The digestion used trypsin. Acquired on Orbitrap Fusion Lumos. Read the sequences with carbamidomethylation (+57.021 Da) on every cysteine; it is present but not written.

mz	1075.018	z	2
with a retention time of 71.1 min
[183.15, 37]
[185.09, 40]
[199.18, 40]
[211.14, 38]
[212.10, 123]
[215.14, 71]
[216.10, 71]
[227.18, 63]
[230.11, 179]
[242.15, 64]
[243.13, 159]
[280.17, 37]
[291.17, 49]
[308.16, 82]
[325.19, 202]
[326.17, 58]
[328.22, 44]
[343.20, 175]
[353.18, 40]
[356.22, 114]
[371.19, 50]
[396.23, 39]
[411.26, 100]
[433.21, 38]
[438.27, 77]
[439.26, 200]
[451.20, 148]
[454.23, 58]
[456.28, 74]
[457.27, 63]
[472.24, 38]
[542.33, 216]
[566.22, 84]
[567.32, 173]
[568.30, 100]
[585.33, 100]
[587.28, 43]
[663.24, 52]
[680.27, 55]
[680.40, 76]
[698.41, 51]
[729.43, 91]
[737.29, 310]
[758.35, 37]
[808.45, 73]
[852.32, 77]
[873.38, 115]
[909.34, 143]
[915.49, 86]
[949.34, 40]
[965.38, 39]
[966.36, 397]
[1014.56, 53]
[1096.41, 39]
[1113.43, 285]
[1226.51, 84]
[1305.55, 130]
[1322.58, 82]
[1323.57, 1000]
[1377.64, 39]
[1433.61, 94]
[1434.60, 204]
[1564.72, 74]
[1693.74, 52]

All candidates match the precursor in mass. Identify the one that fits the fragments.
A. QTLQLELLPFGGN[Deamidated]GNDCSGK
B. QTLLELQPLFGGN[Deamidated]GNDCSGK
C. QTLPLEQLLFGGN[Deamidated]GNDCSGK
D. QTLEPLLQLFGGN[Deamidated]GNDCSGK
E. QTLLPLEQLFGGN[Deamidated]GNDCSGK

Answer: B
Count the b and y ions that match: 12 for A, 18 for B, 12 for C, 13 for D and 14 for E.

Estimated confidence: 99%
Fragment matches: 291.17 y3, 451.20 y4, 566.22 y5, 680.27 y6, 737.29 y7, 852.32 y8, 909.34 y9, 966.36 y10, 1113.43 y11, 1226.51 y12, 1323.57 y13, 1564.72 y15, 1693.74 y16, 230.11 b2, 343.20 b3, 456.28 b4, 585.33 b5, 698.41 b6, 663.24 y6-NH3, 949.34 y10-NH3, 1096.41 y11-NH3, 1305.55 y13-H2O, 1433.61 y14-H2O, 1434.60 y14-NH3, 212.10 b2-H2O, 325.19 b3-H2O, 326.17 b3-NH3, 438.27 b4-H2O, 439.26 b4-NH3, 567.32 b5-H2O, 568.30 b5-NH3, 680.40 b6-H2O, 808.45 b7-H2O, 183.15 internal PL-CO, 199.18 internal LL-CO, 211.14 internal PL, 215.14 internal TL, 227.18 internal LL, 242.15 internal LQ, 243.13 internal LE, 328.22 internal TLL, 353.18 internal ELQ-H2O, 356.22 internal LLE, 371.19 internal ELQ, 457.27 internal TLLE, 587.28 internal PLFGGN[Deamidated]